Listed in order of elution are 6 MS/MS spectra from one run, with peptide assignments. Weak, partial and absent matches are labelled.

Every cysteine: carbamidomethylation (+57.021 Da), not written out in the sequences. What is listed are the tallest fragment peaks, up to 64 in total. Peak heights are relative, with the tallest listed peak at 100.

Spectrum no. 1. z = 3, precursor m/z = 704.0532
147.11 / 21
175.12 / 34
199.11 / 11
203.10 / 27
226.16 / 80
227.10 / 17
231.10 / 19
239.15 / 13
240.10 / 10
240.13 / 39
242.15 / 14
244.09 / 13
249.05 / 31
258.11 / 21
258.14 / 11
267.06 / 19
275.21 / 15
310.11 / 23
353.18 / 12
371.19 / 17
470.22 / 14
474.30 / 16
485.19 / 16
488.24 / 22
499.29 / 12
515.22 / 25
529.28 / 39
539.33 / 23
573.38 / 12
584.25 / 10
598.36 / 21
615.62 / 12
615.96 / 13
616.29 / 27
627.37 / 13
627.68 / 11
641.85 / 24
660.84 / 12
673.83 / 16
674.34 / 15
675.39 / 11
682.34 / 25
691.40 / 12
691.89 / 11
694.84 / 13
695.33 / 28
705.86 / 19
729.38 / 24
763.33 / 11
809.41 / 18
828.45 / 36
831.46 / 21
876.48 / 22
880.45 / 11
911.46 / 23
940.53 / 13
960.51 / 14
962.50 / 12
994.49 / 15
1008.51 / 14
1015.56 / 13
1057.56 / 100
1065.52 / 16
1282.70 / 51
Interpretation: TEKEQIVPKPEEEVAQKK 99%
Formula: C92H156N24O32; Intensity explained: 44%; Species: Homo sapiens; Measured neutral mass: 2109.138 Da
Interpreted peaks:
1057.56 → y(9)
1282.70 → y(11)
529.28 → y(9)++
828.45 → b(7)
616.29 → b(5)
203.10 → a(2)
641.85 → y(11)++
729.38 → b(6)
488.24 → b(4)
876.48 → y(15)++
831.46 → y(7)
147.11 → y(1)
231.10 → b(2)
371.19 → EQI internal
485.19 → PEEE internal
474.30 → y(4)
275.21 → y(2)
960.51 → y(8)
470.22 → b(4)-H2O
940.53 → y(16)++
691.40 → y(12)++
499.29 → KEQI internal
353.18 → EQI-H2O internal
573.38 → y(5)

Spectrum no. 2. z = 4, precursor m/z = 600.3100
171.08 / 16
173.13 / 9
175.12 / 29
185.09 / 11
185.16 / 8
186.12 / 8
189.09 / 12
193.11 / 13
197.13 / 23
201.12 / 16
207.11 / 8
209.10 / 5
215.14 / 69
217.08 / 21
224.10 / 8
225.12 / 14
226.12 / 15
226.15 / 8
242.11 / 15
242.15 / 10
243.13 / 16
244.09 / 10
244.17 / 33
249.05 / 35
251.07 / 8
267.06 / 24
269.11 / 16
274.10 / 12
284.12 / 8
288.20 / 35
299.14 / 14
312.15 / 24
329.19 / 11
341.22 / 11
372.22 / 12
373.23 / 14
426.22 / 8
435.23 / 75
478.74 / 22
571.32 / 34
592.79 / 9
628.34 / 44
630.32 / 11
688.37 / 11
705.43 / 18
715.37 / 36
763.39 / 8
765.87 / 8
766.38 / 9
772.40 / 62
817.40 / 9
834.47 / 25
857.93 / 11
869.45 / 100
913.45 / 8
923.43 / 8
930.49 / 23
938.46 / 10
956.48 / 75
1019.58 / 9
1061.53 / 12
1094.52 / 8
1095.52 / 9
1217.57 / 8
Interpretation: [Acetyl]-RVITEEMNGKEISPGSGPGEIR 90%
Formula: C100H168N30O36S; Intensity explained: 58%; Species: Homo sapiens; Measured neutral mass: 2397.211 Da
Interpreted peaks:
869.45 → y(9)
956.48 → y(10)
435.23 → y(9)++
215.14 → IT internal
772.40 → y(8)
628.34 → y(6)
715.37 → y(7)
288.20 → y(2)
571.32 → y(5)
175.12 → y(1)
197.13 → IT-H2O internal
478.74 → y(10)++
201.12 → IS internal
243.13 → EI internal
242.11 → SPG internal
225.12 → EI-H2O internal
299.14 → PGSG internal
185.09 → SP internal
938.46 → y(10)-H2O
173.13 → IS-CO internal
186.12 → GK internal
426.22 → y(9)-H2O++
284.12 → PGE internal
224.10 → SPG-H2O internal

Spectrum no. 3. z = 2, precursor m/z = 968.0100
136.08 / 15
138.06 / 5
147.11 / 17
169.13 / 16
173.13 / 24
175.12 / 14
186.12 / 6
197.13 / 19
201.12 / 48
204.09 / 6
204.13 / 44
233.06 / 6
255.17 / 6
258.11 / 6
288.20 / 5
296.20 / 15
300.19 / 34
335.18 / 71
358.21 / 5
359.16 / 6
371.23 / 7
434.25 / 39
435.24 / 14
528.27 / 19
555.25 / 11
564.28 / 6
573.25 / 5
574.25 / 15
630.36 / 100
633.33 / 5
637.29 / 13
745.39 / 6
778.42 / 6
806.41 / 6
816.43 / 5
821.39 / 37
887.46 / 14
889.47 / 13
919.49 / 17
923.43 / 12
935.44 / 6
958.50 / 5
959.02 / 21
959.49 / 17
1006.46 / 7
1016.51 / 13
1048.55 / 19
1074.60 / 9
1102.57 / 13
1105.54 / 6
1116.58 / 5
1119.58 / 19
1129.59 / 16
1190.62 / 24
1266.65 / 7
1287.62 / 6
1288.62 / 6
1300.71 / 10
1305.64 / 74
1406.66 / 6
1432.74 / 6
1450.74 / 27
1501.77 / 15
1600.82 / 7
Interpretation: SLVANPSHLEAADPVVMGK 99%
Formula: C84H139N23O27S; Intensity explained: 76%; Species: Homo sapiens; Measured neutral mass: 1934.005 Da
Interpreted peaks:
630.36 → y(6)
1305.64 → b(13)
335.18 → y(3)
201.12 → b(2)
204.13 → y(2)
434.25 → y(4)
300.19 → b(3)
1450.74 → y(14)
1190.62 → b(12)
173.13 → a(2)
959.02 → p-H2O++
1119.58 → b(11)
197.13 → PV internal
1048.55 → b(10)
959.49 → p-NH3++
919.49 → b(9)
147.11 → y(1)
1129.59 → y(11)
169.13 → PV-CO internal
1501.77 → b(15)
296.20 → PVV internal
435.24 → y(9)-H2O++
887.46 → y(9)
1102.57 → b(11)-NH3
1016.51 → y(10)
371.23 → b(4)
1600.82 → b(16)
1266.65 → y(12)
186.12 → y(2)-H2O
258.11 → AAD internal
745.39 → y(7)
564.28 → PSHLE internal
1432.74 → y(14)-H2O
1288.62 → b(13)-NH3
1287.62 → b(13)-H2O
806.41 → b(8)
778.42 → a(8)
816.43 → y(8)

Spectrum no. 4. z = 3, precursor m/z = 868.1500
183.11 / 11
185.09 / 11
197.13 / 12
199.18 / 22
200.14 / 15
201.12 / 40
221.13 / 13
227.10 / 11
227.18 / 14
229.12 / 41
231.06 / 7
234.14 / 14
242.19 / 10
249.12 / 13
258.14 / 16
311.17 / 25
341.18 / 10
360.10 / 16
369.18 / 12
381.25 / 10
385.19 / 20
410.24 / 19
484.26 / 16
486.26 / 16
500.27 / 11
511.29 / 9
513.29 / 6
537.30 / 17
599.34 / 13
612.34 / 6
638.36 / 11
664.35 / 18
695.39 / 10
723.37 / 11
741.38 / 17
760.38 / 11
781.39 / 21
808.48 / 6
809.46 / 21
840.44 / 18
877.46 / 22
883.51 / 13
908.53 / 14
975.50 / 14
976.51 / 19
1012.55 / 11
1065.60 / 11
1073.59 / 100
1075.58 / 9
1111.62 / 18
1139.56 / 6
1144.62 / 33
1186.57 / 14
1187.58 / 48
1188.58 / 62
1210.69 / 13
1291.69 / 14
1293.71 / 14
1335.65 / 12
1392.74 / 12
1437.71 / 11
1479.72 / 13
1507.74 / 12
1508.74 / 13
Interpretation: VETGVLKPGMVVTFAPVNVTTEVKS 99%
Formula: C117H196N28O36S; Intensity explained: 46%; Measured neutral mass: 2601.428 Da
Interpreted peaks:
1073.59 → y(10)
229.12 → b(2)
201.12 → a(2)
1144.62 → y(11)
311.17 → PVN internal
877.46 → y(8)
385.19 → PGMV internal
410.24 → PVNV internal
664.35 → y(6)
1111.62 → b(11)
537.30 → y(10)++
486.26 → b(5)
258.14 → TGV internal
484.26 → PGMVV internal
1291.69 → y(12)
234.14 → y(2)
1293.71 → b(13)-H2O
1210.69 → b(12)
599.34 → b(6)
1392.74 → y(13)
369.18 → b(4)-H2O
1012.55 → b(10)
511.29 → PVNVT internal

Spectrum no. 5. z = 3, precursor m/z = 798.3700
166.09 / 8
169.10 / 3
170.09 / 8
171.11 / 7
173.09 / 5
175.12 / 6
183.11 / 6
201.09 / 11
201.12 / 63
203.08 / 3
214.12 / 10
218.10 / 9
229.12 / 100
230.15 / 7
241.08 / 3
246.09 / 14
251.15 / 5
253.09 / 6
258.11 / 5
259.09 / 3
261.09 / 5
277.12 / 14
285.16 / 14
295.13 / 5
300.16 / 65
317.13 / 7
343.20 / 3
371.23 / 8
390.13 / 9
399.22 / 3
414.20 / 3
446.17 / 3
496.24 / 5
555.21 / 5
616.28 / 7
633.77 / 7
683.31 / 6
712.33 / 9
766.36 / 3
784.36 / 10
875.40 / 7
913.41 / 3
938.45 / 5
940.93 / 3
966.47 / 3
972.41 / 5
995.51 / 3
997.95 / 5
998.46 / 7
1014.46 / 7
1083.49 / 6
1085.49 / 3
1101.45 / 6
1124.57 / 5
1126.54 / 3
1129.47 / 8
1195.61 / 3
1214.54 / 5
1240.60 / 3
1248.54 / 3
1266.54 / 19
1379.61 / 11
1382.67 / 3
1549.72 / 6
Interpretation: VEAVNMAEGIIHDTETKMEEF 99%
Formula: C102H161N25O37S2; Intensity explained: 84%; Species: Homo sapiens; Measured neutral mass: 2392.088 Da
Interpreted peaks:
229.12 → b(2)
300.16 → b(3)
201.12 → a(2)
1266.54 → y(10)
277.12 → y(2)-H2O
285.16 → AVN internal
246.09 → NM internal
201.09 → EA internal
1379.61 → y(11)
214.12 → VN internal
784.36 → y(6)
390.13 → MEE internal
218.10 → NM-CO internal
1129.47 → y(9)
371.23 → a(4)
166.09 → y(1)
875.40 → y(15)++
171.11 → AV internal
317.13 → NMA internal
998.46 → y(17)++ iso1
230.15 → TK internal
1014.46 → y(8)
633.77 → y(10)++
253.09 → HD internal
683.31 → y(5)
1549.72 → y(13)
496.24 → b(5)-NH3
261.09 → ME internal
251.15 → IH internal
555.21 → y(4)
258.11 → AEG internal
295.13 → y(2)
997.95 → y(17)++
173.09 → EA-CO internal
766.36 → y(13)-H2O++
203.08 → MA internal
399.22 → b(4)
446.17 → NMAE internal
259.09 → EE internal
940.93 → y(16)++
414.20 → EAVN internal
241.08 → EE-H2O internal

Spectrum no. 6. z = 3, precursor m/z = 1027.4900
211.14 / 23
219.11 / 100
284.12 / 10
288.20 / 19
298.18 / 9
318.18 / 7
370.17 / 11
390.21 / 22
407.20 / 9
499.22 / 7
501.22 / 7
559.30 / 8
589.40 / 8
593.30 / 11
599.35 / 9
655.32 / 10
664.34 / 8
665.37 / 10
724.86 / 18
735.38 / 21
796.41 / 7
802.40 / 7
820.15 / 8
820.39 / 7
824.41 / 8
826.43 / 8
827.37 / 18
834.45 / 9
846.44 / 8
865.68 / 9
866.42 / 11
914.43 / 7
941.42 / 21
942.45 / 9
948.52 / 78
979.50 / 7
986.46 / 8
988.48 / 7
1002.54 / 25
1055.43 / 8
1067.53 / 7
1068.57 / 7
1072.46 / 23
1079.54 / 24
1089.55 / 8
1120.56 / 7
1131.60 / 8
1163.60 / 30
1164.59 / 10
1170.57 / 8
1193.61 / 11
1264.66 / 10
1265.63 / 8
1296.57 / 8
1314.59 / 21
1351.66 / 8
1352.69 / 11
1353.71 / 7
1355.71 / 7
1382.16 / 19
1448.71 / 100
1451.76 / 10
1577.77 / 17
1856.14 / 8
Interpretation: AFVPISGWN[Deamidated]GDNMLEPSANMPWFKGWK 70%; else AFVPISGWNGDN[Deamidated]MLEPSANMPWFKGWK 15%
Localization is not certain.
Measured neutral mass: 3079.448 Da
Interpreted peaks under the best match:
1448.71 → y(12)
219.11 → b(2)
948.52 → y(7)
1079.54 → y(8)
211.14 → PI internal
390.21 → y(3)
1382.16 → y(24)++
724.86 → y(12)++
1577.77 → y(13)
370.17 → PSAN internal
1193.61 → y(9)
665.37 → y(5)
298.18 → PIS internal
559.30 → PWFK internal
1351.66 → y(11)
802.40 → PWFKGW internal
318.18 → b(3)

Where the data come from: The material is from Homo sapiens. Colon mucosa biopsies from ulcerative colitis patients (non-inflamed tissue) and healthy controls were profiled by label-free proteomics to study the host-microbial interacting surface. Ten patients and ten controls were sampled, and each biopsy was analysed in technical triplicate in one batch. Recorded for this sample: material: colon mucosa biopsy (sigmoid); clinical group: ulcerative colitis (non-inflamed tissue); method: nanoLC C18, Q Exactive Plus, positive DDA, label-free. Fragmentation was done with HCD.